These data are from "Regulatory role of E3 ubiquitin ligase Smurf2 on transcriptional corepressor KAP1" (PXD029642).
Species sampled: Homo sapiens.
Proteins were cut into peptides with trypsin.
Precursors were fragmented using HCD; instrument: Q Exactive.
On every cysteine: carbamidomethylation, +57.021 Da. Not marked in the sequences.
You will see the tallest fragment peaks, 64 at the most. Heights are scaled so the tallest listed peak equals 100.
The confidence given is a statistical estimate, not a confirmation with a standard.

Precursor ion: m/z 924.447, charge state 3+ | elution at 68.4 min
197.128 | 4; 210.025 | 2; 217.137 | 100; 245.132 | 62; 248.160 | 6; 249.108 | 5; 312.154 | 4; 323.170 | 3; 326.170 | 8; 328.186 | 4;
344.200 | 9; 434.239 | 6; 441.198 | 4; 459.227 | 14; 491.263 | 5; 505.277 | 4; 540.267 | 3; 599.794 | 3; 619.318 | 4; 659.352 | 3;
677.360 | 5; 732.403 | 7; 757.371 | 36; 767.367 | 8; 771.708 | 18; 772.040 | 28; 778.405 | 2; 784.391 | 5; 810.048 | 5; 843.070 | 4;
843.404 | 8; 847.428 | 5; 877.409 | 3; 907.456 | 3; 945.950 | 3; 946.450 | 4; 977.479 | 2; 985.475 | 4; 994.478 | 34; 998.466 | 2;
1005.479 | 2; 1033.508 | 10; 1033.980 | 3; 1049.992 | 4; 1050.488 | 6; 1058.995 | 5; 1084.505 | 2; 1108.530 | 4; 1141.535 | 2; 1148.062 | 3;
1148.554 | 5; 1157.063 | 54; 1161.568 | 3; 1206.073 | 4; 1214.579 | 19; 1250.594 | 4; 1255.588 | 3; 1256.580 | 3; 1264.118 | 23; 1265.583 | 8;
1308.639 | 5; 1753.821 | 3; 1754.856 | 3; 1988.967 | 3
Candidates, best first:
1. MIVDPVEPHGEMKFQWDLNAWTK | 0.99
PTMs: none
Chemical formula: C127H187N31O35S2
Calculated monoisotopic mass: 2770.3247 Da
Bonds covered: 17 of 22
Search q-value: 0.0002
Organism: Homo sapiens
Assignments:
197.128 internal PV
217.137 a2
245.132 b2
248.160 y2
312.154 internal VDP
326.170 internal PVE
328.186 internal IVD
344.200 b3
434.239 y3
441.198 internal DPVE
459.227 b4
505.277 y4
619.318 y5
732.403 y6
784.391 b7
810.048 y20^3+
843.070 y21^3+
843.404 y21^3+ isotope
847.428 y7
945.950 y15^2+
946.450 y15^2+ isotope
985.475 y16-18^2+
994.478 y16^2+
1033.508 y8
1049.992 y17-18^2+
1050.488 y17-17^2+
1058.995 y17^2+
1108.530 y18^2+
1148.062 y19-18^2+
1148.554 y19-17^2+
1157.063 y19^2+
1161.568 y9
1214.579 y20^2+
1255.588 y21-17^2+
1264.118 y21^2+
1308.639 y10
1753.821 y14